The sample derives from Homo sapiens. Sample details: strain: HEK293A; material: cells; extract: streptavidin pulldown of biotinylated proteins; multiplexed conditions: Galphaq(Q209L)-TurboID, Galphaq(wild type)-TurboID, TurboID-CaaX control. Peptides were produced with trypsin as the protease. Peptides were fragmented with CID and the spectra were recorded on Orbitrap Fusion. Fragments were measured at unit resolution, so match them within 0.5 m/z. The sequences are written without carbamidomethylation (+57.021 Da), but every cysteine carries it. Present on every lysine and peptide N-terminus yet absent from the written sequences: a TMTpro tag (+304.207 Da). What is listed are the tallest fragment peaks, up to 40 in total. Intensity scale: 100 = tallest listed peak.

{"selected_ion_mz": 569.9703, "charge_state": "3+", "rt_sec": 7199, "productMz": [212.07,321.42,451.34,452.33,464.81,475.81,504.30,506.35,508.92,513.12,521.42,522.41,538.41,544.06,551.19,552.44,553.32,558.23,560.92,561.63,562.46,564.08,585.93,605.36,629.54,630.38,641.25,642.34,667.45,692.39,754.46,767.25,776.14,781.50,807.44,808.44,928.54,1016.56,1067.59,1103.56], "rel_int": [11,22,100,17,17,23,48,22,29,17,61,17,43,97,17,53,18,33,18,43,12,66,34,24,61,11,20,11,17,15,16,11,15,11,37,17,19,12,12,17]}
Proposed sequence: NSVSN(+0.98)FLHSLER (very strong)
Formula: C68[13C]7H119N19[15N]2O24; Theoretical neutral mass: 1706.8912 Da; Error: -1.3 ppm; Backbone bonds with an ion: 8 of 11; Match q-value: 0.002; Source protein: Acetyl-CoA carboxylase 1 (ACACA, Q13085); Observed mass: 1706.889 Da; Order not fixed by the main ion series: N1-S2, S9-E11
Assigned peaks:
| m/z | ion |
|---|---|
| 451.34 | y7(2+) |
| 564.08 | precursor-H2O(3+) |
| 552.44 | y9(2+) |
| 504.30 | y4 |
| 807.44 | b5 |
| 508.92 | y8(2+) |
| 605.36 | b3 |
| 321.42 | y5(2+) |
| 506.35 | b2 |
| 641.25 | y5 |
| 808.44 | b5+i |
| 1103.56 | y9 |
| 754.46 | y6 |
| 692.39 | b4 |
| 1067.59 | b7 |
| 1016.56 | y8 |
| 767.25 | b11(2+) |
| 642.34 | y5+i |